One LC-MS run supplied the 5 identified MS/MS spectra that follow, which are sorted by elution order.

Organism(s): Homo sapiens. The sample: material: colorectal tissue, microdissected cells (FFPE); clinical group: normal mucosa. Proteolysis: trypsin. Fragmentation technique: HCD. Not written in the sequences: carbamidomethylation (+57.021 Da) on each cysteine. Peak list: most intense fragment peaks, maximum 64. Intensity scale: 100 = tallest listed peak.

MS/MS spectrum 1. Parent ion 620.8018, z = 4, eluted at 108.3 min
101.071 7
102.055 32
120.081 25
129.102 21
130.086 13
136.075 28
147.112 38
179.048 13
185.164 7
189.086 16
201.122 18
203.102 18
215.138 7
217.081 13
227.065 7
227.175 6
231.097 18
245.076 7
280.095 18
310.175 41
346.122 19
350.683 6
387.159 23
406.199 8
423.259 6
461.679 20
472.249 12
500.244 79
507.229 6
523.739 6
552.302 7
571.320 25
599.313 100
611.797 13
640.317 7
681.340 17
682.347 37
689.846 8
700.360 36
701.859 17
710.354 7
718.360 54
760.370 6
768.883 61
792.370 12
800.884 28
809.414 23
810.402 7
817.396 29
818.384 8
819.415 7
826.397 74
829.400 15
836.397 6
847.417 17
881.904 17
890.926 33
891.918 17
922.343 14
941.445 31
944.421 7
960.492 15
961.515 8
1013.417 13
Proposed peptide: DRDLVTEDTGVRNEAQEEIYK
Probability: 99%
Mass error: -1.8 ppm
Peak annotations:
101.07 → imm Q
102.06 → imm E
129.10 → y1-H2O
130.09 → y1-NH3
136.08 → imm Y
147.11 → y1
189.09 → int DT-CO
201.12 → int VT
203.10 → int TE-CO
217.08 → int DT
227.07 → int ED-H2O
231.10 → int TE
245.08 → int ED
310.18 → y2
346.12 → int TED
350.68 → b6++
387.16 → b3
406.20 → b7-H2O++
423.26 → y3
472.25 → a4
500.24 → b4
552.30 → y4
571.32 → a5
599.31 → b5
640.32 → y10++
681.34 → y5
682.35 → b6-H2O
689.85 → y11++
700.36 → b6
718.36 → y12++
760.37 → y13-NH3++
768.88 → y13++
792.37 → y6-NH3
800.88 → b14++
817.40 → y14-H2O++
826.40 → y14++
829.40 → b7
836.40 → b15++
881.90 → y15-H2O++
890.93 → y15++
891.92 → b16-NH3++
941.45 → y16++
944.42 → b8

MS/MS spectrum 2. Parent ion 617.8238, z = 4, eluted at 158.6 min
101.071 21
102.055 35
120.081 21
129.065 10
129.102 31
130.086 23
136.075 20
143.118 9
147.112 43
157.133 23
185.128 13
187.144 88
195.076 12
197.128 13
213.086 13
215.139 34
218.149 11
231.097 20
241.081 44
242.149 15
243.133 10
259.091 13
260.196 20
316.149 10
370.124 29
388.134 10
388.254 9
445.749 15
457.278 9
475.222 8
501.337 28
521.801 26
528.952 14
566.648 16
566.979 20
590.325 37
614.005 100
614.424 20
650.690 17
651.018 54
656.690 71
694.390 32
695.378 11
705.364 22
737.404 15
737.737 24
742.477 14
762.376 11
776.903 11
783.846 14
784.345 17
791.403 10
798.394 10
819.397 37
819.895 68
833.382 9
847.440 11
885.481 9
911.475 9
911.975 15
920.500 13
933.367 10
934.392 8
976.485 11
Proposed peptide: EEELQAALARAEDEGGARAQLLK
Probability: 99%
Mass error: -0.2 ppm
Peak annotations:
101.07 → imm Q
102.06 → a1
129.07 → int GA
129.10 → y1-H2O
130.09 → y1-NH3
147.11 → y1
157.13 → int AL-CO
185.13 → int AL
187.14 → y3++
215.14 → int EL-CO
231.10 → a2
241.08 → b2-H2O
242.15 → int LQ
243.13 → int EL
259.09 → b2
260.20 → y2
370.12 → b3-H2O
388.13 → b3
457.28 → y9++
501.34 → y4
521.80 → y10++
528.95 → y15+++
566.65 → y16+++
566.98 → y16+++ isotope
590.33 → y17+++
614.01 → y18+++
656.69 → y19+++
694.39 → y20+++
737.40 → y21+++
737.74 → y21+++ isotope
920.50 → y18++

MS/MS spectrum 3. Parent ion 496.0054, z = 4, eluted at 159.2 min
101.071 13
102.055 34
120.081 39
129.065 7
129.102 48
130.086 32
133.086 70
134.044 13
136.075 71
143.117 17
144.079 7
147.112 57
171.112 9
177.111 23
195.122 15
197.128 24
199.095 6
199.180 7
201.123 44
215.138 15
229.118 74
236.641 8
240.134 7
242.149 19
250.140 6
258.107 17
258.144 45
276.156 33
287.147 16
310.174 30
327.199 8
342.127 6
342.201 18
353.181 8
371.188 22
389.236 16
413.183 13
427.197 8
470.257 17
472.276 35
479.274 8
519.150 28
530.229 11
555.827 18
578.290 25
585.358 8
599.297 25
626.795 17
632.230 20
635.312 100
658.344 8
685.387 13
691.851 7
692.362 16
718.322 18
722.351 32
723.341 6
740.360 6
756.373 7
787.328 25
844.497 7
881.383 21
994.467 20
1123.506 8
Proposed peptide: VELQELNDRFANYIEK
Probability: 99%
Mass error: -1.4 ppm
Peak annotations:
101.07 → imm Q
102.06 → imm E
120.08 → imm F
129.10 → y1-H2O
130.09 → y1-NH3
136.08 → imm Y
147.11 → y1
195.12 → y3++
201.12 → a2
229.12 → b2
242.15 → int LQ
258.11 → int QE
258.14 → y2-H2O
276.16 → y2
342.20 → b3
353.18 → int ELQ-H2O
371.19 → int ELQ
389.24 → y3
470.26 → b4
578.29 → y9++
599.30 → b5
626.80 → y10-NH3++
635.31 → y10++
691.85 → y11++
756.37 → y12++

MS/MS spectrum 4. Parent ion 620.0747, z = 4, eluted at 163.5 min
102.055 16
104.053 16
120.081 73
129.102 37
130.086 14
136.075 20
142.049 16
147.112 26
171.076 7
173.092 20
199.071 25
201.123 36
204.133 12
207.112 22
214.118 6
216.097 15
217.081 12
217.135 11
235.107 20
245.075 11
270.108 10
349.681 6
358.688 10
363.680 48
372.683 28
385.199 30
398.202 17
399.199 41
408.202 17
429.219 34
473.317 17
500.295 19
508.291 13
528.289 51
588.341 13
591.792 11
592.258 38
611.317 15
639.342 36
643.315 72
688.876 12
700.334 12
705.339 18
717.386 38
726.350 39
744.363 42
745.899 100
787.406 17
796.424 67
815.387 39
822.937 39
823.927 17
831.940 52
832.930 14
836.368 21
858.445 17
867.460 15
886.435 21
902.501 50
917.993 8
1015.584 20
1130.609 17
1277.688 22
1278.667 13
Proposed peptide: RGTGGVDTAATGGVFDISNLDRLGK
Probability: 99%
Mass error: +1.1 ppm
Peak annotations:
120.08 → imm F
129.10 → y1-H2O
130.09 → y1-NH3
147.11 → y1
173.09 → int TA
199.07 → int DT-H2O
201.12 → int IS
204.13 → y2
214.12 → int GGV
216.10 → int GTG
217.08 → int DT
363.68 → b8-H2O++
372.68 → b8++
399.20 → b9-H2O++
408.20 → b9++
429.22 → b5
473.32 → y4
500.30 → a6
508.29 → y9++
528.29 → b6
588.34 → y5
591.79 → b14-H2O++
639.34 → y11++
643.32 → b7
688.88 → y12++
717.39 → y13++
726.35 → b8-H2O
744.36 → b8
745.90 → y14++
787.41 → a9
796.42 → y15++
815.39 → b9
822.94 → y16-H2O++
831.94 → y16++
858.45 → y17-H2O++
867.46 → y17++
886.44 → b10
902.50 → y8
1015.58 → y9
1130.61 → y10
1277.69 → y11

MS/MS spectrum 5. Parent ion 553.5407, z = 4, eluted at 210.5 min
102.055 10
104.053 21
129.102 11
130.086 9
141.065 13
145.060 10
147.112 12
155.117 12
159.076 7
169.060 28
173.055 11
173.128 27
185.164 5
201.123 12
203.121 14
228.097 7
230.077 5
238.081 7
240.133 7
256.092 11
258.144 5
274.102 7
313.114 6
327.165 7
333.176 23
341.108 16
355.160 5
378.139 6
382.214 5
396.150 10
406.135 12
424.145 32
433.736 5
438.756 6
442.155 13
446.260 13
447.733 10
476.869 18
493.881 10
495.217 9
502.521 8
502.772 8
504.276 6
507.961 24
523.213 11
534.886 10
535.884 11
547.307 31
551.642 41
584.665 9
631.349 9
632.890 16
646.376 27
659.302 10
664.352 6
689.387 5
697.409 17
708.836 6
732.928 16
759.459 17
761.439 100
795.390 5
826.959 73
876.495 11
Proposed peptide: EGN(+0.98)GTVMGAEIRHVLVTLGEK
Probability: 99%
Mass error: -1.3 ppm
Peak annotations:
102.06 → a1
104.05 → imm M
129.10 → y1-H2O
130.09 → y1-NH3
145.06 → int GN(+0.98)-CO
147.11 → y1
159.08 → a2
169.06 → b2-H2O
173.06 → int GN(+0.98)
173.13 → int TV-CO
201.12 → int TV
230.08 → int GN(+0.98)G
258.14 → y2-H2O
274.10 → a3
333.18 → y3
341.11 → b4-H2O
442.16 → b5-H2O
446.26 → y4
507.96 → y14+++
547.31 → y5
551.64 → y15+++
584.67 → y16+++
632.89 → y11++
646.38 → y6
697.41 → y12++
732.93 → y13++
759.46 → y7
761.44 → y14++
826.96 → y15++
876.50 → y16++